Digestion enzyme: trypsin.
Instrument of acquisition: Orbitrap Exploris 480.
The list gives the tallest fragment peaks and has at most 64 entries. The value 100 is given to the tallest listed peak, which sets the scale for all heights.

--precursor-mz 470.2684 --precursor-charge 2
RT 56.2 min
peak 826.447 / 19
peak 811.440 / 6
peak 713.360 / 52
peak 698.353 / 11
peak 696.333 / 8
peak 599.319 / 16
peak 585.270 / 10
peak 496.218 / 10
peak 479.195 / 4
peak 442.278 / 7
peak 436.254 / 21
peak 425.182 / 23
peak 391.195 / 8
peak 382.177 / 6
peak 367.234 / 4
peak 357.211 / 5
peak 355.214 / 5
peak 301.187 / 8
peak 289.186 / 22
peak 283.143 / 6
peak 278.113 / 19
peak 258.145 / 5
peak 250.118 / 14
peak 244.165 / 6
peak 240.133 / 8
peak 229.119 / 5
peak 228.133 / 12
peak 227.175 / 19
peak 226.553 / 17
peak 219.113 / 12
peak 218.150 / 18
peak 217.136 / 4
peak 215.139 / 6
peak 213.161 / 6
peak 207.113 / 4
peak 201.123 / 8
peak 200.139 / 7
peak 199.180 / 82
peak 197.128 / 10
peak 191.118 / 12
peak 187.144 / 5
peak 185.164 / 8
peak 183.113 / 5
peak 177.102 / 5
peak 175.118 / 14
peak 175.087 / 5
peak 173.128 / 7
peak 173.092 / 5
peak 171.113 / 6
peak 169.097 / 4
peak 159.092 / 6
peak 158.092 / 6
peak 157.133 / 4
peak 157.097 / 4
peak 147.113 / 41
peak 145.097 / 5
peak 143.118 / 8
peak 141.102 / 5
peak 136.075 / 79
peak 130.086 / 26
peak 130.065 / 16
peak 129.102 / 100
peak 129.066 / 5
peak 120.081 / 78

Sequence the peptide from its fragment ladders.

Precursor neutral mass is 938.522 Da (m/z 470.2684, charge state 2+).

y series, read from the C-terminus, starting from water plus a proton (19.018):
y1 147.113: +128.095 = K
y2 218.150: +71.037 = A
y3 289.186: +71.036 = A
y4 436.254: +147.068 = F
y5 599.319: +163.065 = Y
y6 713.360: +114.041 = N
y7 826.447: +113.087 = L/I
Whole peptide (MH+) minus the last y ion: 113.08 = L/I

Peptide match LLNYFAAK; calc. mass 938.523 Da. These steps cannot tell L from I.

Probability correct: 0.99
Marked peaks: 147.113 [y1 +K], 218.150 [y2 +A], 289.186 [y3 +A], 436.254 [y4 +F], 599.319 [y5 +Y], 713.360 [y6 +N], 826.447 [y7 +L], 227.175 [b2 +LL], 129.102 [y1-H2O], 130.086 [y1-NH3], 200.139 [y2-H2O], 201.123 [y2-NH3], 696.333 [y6-NH3], 199.180 [a2], 191.118 [internal FA-CO], 219.113 [internal FA], 228.133 [internal LN], 250.118 [internal NY-CO], 278.113 [internal NY], 382.177 [internal YFA], 391.195 [internal LNY], 425.182 [internal NYF], 496.218 [internal NYFA], 120.081 [Imm-F], 136.075 [Imm-Y]